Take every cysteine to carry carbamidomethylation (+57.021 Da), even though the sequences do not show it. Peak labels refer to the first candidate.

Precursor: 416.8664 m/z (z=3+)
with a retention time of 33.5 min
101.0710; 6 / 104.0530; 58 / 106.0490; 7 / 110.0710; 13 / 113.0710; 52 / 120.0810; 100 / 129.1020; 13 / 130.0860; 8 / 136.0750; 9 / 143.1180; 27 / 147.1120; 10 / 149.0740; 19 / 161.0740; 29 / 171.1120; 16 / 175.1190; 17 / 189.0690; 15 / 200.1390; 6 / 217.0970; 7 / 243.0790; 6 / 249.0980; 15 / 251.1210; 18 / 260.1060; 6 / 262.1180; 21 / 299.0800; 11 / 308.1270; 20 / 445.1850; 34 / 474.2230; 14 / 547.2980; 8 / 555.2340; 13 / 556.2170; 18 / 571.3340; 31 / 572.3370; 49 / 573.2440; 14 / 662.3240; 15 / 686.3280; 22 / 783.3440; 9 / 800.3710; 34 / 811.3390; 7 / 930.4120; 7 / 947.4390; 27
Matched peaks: no ion series assigned
What it could be: unidentified

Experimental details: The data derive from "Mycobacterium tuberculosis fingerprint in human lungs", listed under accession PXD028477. Species in the dataset: Homo sapiens and Mycobacterium tuberculosis H37Rv. Sample conditions: material: exhaled breath condensate; extract: total protein, trypsin digest. Enzyme: trypsin. Note that the instrument was Q Exactive HF-X.